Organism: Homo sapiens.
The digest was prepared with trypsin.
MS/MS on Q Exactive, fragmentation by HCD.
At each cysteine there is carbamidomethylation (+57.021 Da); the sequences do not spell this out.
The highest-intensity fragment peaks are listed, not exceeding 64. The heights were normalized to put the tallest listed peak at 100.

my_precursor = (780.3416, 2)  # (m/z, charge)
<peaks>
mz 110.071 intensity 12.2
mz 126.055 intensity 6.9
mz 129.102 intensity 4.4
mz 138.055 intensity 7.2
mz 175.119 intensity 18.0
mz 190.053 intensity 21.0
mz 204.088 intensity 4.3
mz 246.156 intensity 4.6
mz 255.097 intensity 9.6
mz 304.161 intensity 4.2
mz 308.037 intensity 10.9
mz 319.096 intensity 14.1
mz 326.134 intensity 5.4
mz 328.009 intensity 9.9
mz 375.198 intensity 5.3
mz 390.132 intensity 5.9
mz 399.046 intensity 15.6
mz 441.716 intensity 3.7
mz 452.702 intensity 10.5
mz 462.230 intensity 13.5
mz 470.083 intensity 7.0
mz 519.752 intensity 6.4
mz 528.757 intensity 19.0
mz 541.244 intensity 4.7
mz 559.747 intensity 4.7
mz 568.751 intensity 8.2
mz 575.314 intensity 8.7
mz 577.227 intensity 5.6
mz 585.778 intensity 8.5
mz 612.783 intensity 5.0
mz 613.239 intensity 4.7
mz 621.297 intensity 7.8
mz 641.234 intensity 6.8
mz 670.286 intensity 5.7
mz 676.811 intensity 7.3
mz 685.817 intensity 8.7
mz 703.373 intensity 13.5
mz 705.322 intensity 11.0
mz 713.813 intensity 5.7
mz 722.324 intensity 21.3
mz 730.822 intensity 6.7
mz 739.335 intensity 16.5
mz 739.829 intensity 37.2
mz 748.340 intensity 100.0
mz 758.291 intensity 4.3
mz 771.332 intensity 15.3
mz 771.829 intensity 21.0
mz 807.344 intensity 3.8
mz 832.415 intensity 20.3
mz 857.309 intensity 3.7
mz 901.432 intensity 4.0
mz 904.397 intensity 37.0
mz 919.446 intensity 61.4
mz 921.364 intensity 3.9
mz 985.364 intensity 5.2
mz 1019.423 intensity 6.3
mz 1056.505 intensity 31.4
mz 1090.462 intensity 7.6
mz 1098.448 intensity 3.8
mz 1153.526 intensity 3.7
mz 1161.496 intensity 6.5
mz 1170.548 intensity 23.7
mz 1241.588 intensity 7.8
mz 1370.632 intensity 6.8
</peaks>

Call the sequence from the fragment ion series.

The precursor appears at m/z 780.3416 with charge 2+; its neutral mass is 1558.669 Da.

y ladder, starting at 19.018 for water plus a proton, read from the C-terminus:
y1 175.119: +156.101 = R
y2 304.161: +129.042 = E
y3 375.198: +71.037 = A
y4 462.230: +87.032 = S
y5 575.314: +113.084 = L/I
y6 703.373: +128.059 = Q
y7 832.415: +129.042 = E
y8 919.446: +87.031 = S
y9 1056.505: +137.059 = H
y10 1170.548: +114.043 = N
y11 1241.588: +71.040 = A
y12 1370.632: +129.044 = E
From the last y ion to the intact peptide (MH+): 189.04 = M(+15.99) with the terminal +42.01

In the b series, reading runs from the N-terminus and begins at a proton (1.007):
b1 190.053: +189.046 = M(+15.99) with the terminal +42.01
b2 319.096: +129.043 = E
b3 390.132: +71.036 = A
b5 641.234: +251.102 = a gap consistent with H + N
b7 857.309: +216.075 = a gap consistent with D + T, or E + S
b8 985.364: +128.055 = Q
b9 1098.448: +113.084 = L/I

For the matched peptide, (ac)-M(ox)EANHSEQLSAER, the calculated mass is 1558.668 Da. Caveat: nothing in these steps tells L from I.

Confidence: 99%
Assigned peaks:
748.34,precursor-64^2
919.45,y8
1056.51,y9
1170.55,y10
190.05,b1
771.83,precursor-17^2
832.42,y7
528.76,y9^2
175.12,y1
771.33,precursor-18^2
319.10,b2
462.23,y4
703.37,y6
110.07,imm. H
255.10,b2-64
685.82,y12^2
575.31,y5
585.78,y10^2
1241.59,y11
621.30,y11^2
676.81,y12-18^2
641.23,b5
1370.63,y12
519.75,y9-18^2
390.13,b3
326.13,b3-64
375.20,y3
985.36,b8
612.78,y11-17^2
613.24,a5
304.16,y2
901.43,y8-18
921.36,b8-64
1098.45,b9
857.31,b7
1153.53,y10-17